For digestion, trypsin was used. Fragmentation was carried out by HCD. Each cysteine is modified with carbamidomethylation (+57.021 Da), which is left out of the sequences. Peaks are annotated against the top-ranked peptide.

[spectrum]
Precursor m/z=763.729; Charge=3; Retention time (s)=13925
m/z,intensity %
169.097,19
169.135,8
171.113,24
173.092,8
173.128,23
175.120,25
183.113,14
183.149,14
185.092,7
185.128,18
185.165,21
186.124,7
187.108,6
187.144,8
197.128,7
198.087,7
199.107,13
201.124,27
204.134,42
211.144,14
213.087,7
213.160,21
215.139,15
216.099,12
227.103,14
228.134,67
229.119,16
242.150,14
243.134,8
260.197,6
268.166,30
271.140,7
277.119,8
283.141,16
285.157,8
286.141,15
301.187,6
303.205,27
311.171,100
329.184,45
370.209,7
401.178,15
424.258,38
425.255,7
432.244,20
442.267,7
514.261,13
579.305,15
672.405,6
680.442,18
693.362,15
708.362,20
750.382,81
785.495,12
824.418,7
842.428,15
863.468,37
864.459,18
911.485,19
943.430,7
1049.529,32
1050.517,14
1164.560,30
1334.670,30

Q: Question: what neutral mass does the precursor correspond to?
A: Applying (m/z − 1.00728) × 3 yields 2288.165 Da.

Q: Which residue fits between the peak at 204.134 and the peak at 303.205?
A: The two peaks differ by 99.071; this matches valine (V), residue mass 99.068.

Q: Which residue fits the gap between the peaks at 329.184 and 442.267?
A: The distance between the peaks is 113.083, which fits the residue mass of leucine or isoleucine (L/I), 113.084.

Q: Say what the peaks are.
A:
mz,ion
204.134,y2
303.205,y3
432.244,y4
579.305,y5
693.362,y6
750.382,y7
863.468,y8
1049.529,y10
1164.560,y11
1334.670,y13
228.134,b2
329.184,b3
442.267,b4
842.428,b9
186.124,y2-H2O
187.108,y2-NH3
311.171,b3-H2O
424.258,b4-H2O
824.418,b9-H2O
301.187,a3
171.113,int(LG)
173.092,int(AT)
185.128,int(AL)
187.144,int(TL-CO)
197.128,int(TL-H2O)
198.087,int(SQ-H2O)
201.124,int(LD-CO)
215.139,int(TL)
216.099,int(SQ)
229.119,int(LD)
242.150,int(ALG)
243.134,int(EI)
277.119,int(FE)
285.157,int(IGN)
286.141,int(GLD)
370.209,int(QALG)

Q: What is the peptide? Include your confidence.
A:
1. (carb)-LATLGGSQALGLDGEIGNFEVGK	0.99